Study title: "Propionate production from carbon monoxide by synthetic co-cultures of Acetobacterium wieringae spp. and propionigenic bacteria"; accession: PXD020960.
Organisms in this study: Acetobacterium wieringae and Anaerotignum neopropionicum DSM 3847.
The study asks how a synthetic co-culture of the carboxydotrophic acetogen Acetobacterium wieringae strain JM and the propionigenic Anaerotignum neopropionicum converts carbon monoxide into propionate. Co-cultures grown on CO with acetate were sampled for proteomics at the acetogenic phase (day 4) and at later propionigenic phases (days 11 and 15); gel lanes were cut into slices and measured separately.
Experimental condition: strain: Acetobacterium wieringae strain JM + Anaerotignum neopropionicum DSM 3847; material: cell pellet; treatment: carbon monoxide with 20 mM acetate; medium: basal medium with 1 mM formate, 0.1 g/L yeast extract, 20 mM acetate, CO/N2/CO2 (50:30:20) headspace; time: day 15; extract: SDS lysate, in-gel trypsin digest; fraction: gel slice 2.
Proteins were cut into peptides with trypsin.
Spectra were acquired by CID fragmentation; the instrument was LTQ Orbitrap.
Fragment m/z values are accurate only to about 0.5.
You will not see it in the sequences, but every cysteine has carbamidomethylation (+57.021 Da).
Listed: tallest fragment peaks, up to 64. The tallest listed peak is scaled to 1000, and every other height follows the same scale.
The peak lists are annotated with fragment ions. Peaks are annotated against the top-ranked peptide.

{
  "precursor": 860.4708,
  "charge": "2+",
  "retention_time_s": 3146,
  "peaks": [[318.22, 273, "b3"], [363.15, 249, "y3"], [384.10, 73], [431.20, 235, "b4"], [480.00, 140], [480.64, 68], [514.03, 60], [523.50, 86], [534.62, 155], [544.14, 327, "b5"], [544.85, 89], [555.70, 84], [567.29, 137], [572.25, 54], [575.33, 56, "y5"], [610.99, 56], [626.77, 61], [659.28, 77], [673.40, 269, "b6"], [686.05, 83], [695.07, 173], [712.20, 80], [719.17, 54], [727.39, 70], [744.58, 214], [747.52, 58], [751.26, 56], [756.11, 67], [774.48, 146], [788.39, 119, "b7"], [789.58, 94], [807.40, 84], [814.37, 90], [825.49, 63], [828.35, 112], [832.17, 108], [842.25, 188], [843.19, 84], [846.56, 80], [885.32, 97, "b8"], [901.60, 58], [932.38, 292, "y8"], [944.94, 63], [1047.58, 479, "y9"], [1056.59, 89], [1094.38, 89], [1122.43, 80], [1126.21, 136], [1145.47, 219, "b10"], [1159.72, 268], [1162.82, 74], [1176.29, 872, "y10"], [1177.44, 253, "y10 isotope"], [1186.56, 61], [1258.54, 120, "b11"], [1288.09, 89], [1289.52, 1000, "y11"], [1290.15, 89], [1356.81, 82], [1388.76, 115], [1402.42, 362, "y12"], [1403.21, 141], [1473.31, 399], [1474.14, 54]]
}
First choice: M[Oxidation]VAILEDPFILVTDK - secure, 99%
Modified residues: oxidation on M1; Chemical formula: C79H130N16O24S; Precursor error: +6.2 ppm; Intensity explained: 51%; Bonds covered: 9 of 14; Precursor neutral mass: 1718.927 Da; Residues the ladder does not order: M1-A3, F9-I10, T13-K15